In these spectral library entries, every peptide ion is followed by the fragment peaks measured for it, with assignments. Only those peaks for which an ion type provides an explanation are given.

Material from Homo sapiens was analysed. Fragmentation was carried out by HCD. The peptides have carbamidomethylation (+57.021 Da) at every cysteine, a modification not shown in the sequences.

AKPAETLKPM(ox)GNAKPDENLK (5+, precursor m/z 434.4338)
mz = 129.102 | relInt = 1000 | ann = y1-H2O; mz = 130.086 | relInt = 64 | ann = y1-NH3; mz = 147.113 | relInt = 86 | ann = y1; mz = 183.112 | relInt = 23 | ann = b2-NH3; mz = 200.139 | relInt = 74 | ann = b2; mz = 240.134 | relInt = 15 | ann = b5-H2O²⁺
mz = 242.186 | relInt = 32 | ann = y2-H2O; mz = 249.139 | relInt = 19 | ann = b5²⁺; mz = 260.196 | relInt = 32 | ann = y2; mz = 280.165 | relInt = 29 | ann = b3-NH3; mz = 297.192 | relInt = 26 | ann = b3; mz = 298.139 | relInt = 89 | ann = PAE internal
mz = 342.129 | relInt = 29 | ann = PDE internal; mz = 351.202 | relInt = 40 | ann = b4-NH3; mz = 357.213 | relInt = 14 | ann = y3-NH3; mz = 358.184 | relInt = 91 | ann = y6²⁺; mz = 368.229 | relInt = 33 | ann = b4; mz = 374.239 | relInt = 34 | ann = y3
mz = 416.159 | relInt = 19 | ann = PM(ox)GN internal; mz = 426.234 | relInt = 38 | ann = KPAE internal; mz = 443.886 | relInt = 34 | ann = y12³⁺; mz = 456.171 | relInt = 59 | ann = PDEN internal; mz = 480.243 | relInt = 19 | ann = b5-NH3; mz = 485.274 | relInt = 18 | ann = y4-H2O
mz = 486.583 | relInt = 27 | ann = y13³⁺; mz = 487.196 | relInt = 39 | ann = PM(ox)GNA internal; mz = 497.272 | relInt = 17 | ann = b5; mz = 503.281 | relInt = 62 | ann = y4; mz = 543.285 | relInt = 20 | ann = y10²⁺; mz = 569.255 | relInt = 36 | ann = PDENL internal
mz = 584.801 | relInt = 19 | ann = y11-CH4SO²⁺; mz = 615.289 | relInt = 49 | ann = PM(ox)GNAK internal; mz = 616.797 | relInt = 18 | ann = y11²⁺; mz = 618.308 | relInt = 41 | ann = y5; mz = 633.327 | relInt = 116 | ann = y12-CH4SO²⁺; mz = 656.321 | relInt = 15 | ann = y12-H2O²⁺
mz = 656.815 | relInt = 17 | ann = y12-NH3²⁺; mz = 665.326 | relInt = 169 | ann = y12²⁺; mz = 697.375 | relInt = 19 | ann = y13-CH4SO²⁺; mz = 698.330 | relInt = 23 | ann = y6-NH3; mz = 715.361 | relInt = 376 | ann = y6; mz = 729.372 | relInt = 36 | ann = y13²⁺
mz = 843.456 | relInt = 26 | ann = y7; mz = 914.490 | relInt = 15 | ann = y8; mz = 1085.560 | relInt = 30 | ann = y10
Match confidence: 99%

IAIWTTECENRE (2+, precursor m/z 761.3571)
mz = 157.134 | relInt = 212 | ann = a2; mz = 159.092 | relInt = 392 | ann = imm(W); mz = 185.129 | relInt = 635 | ann = b2; mz = 244.094 | relInt = 48 | ann = EN internal; mz = 260.138 | relInt = 26 | ann = WT-CO internal; mz = 272.175 | relInt = 128 | ann = IW-CO internal
mz = 288.136 | relInt = 71 | ann = WT internal; mz = 298.213 | relInt = 263 | ann = b3; mz = 300.172 | relInt = 158 | ann = IW internal; mz = 304.162 | relInt = 22 | ann = y2; mz = 371.209 | relInt = 51 | ann = AIW internal; mz = 401.219 | relInt = 23 | ann = IWT internal
mz = 418.205 | relInt = 140 | ann = y3; mz = 456.297 | relInt = 30 | ann = a4; mz = 472.254 | relInt = 22 | ann = AIWT internal; mz = 484.296 | relInt = 101 | ann = b4; mz = 547.246 | relInt = 78 | ann = y4; mz = 604.241 | relInt = 17 | ann = y9-NH3²⁺
mz = 690.250 | relInt = 26 | ann = y5-NH3; mz = 707.276 | relInt = 234 | ann = y5; mz = 818.311 | relInt = 19 | ann = y6-H2O; mz = 836.321 | relInt = 234 | ann = y6; mz = 919.358 | relInt = 24 | ann = y7-H2O; mz = 937.368 | relInt = 543 | ann = y7
mz = 1020.399 | relInt = 67 | ann = y8-H2O; mz = 1021.398 | relInt = 74 | ann = y8-NH3; mz = 1038.415 | relInt = 1000 | ann = y8; mz = 1206.487 | relInt = 63 | ann = y9-H2O; mz = 1207.484 | relInt = 81 | ann = y9-H2O+i; mz = 1224.496 | relInt = 747 | ann = y9
mz = 1337.578 | relInt = 133 | ann = y10; mz = 1408.620 | relInt = 85 | ann = y11
Match confidence: 99%

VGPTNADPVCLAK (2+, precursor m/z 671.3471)
mz = 127.086 | relInt = 113 | ann = GP-CO internal; mz = 129.102 | relInt = 222 | ann = a2; mz = 130.086 | relInt = 121 | ann = y1-NH3; mz = 133.043 | relInt = 112 | ann = imm(C(cam)); mz = 147.112 | relInt = 158 | ann = y1; mz = 155.082 | relInt = 150 | ann = GP internal
mz = 157.097 | relInt = 51 | ann = b2; mz = 169.133 | relInt = 48 | ann = PV-CO internal; mz = 171.113 | relInt = 205 | ann = PT-CO internal; mz = 181.097 | relInt = 142 | ann = PT-H2O internal; mz = 186.088 | relInt = 31 | ann = NA internal; mz = 197.128 | relInt = 55 | ann = PV internal
mz = 199.108 | relInt = 244 | ann = PT internal; mz = 201.123 | relInt = 118 | ann = y2-NH3; mz = 216.098 | relInt = 41 | ann = TN internal; mz = 218.149 | relInt = 178 | ann = y2; mz = 238.118 | relInt = 114 | ann = GPT-H2O internal; mz = 256.129 | relInt = 159 | ann = GPT internal
mz = 260.106 | relInt = 51 | ann = VC internal; mz = 284.126 | relInt = 50 | ann = ADP internal; mz = 295.141 | relInt = 39 | ann = PTN-H2O internal; mz = 313.149 | relInt = 40 | ann = PTN internal; mz = 331.233 | relInt = 53 | ann = y3; mz = 337.187 | relInt = 48 | ann = b4-H2O
mz = 357.158 | relInt = 54 | ann = PVC internal; mz = 384.189 | relInt = 49 | ann = PTNA internal; mz = 452.213 | relInt = 160 | ann = b5-NH3; mz = 470.245 | relInt = 38 | ann = PVCL internal; mz = 491.265 | relInt = 210 | ann = y4; mz = 499.212 | relInt = 121 | ann = PTNAD internal
mz = 523.250 | relInt = 35 | ann = b6-NH3; mz = 540.287 | relInt = 58 | ann = b6; mz = 541.280 | relInt = 64 | ann = PVCLA internal; mz = 584.785 | relInt = 53 | ann = y11-NH3²⁺; mz = 590.340 | relInt = 35 | ann = y5; mz = 593.300 | relInt = 401 | ann = y11²⁺
mz = 613.301 | relInt = 42 | ann = y12-NH3²⁺; mz = 687.386 | relInt = 1000 | ann = y6; mz = 802.415 | relInt = 382 | ann = y7; mz = 873.454 | relInt = 301 | ann = y8; mz = 987.497 | relInt = 345 | ann = y9; mz = 1088.537 | relInt = 259 | ann = y10
Match confidence: 99%

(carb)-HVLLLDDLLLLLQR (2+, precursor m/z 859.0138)
mz = 153.075 | relInt = 342 | ann = a1; mz = 175.117 | relInt = 138 | ann = y1; mz = 181.070 | relInt = 804 | ann = b1; mz = 199.178 | relInt = 24 | ann = LL-CO internal; mz = 227.173 | relInt = 61 | ann = LL internal; mz = 252.143 | relInt = 70 | ann = a2
mz = 280.137 | relInt = 1000 | ann = b2; mz = 286.149 | relInt = 45 | ann = y2-NH3; mz = 303.175 | relInt = 54 | ann = y2; mz = 340.257 | relInt = 21 | ann = LLL internal; mz = 344.142 | relInt = 23 | ann = LDD internal; mz = 365.226 | relInt = 59 | ann = a3
mz = 393.220 | relInt = 459 | ann = b3; mz = 416.258 | relInt = 104 | ann = y3; mz = 455.281 | relInt = 32 | ann = LLLD internal; mz = 457.223 | relInt = 90 | ann = LLDD internal; mz = 506.303 | relInt = 133 | ann = b4; mz = 529.339 | relInt = 77 | ann = y4
mz = 625.400 | relInt = 32 | ann = y5-NH3; mz = 642.424 | relInt = 133 | ann = y5; mz = 755.506 | relInt = 141 | ann = y6; mz = 849.444 | relInt = 42 | ann = b7; mz = 868.588 | relInt = 317 | ann = y7; mz = 983.613 | relInt = 346 | ann = y8
mz = 1075.611 | relInt = 22 | ann = b9; mz = 1098.639 | relInt = 494 | ann = y9; mz = 1211.722 | relInt = 791 | ann = y10; mz = 1324.803 | relInt = 671 | ann = y11; mz = 1437.888 | relInt = 888 | ann = y12; mz = 1536.954 | relInt = 271 | ann = y13
Match confidence: 90%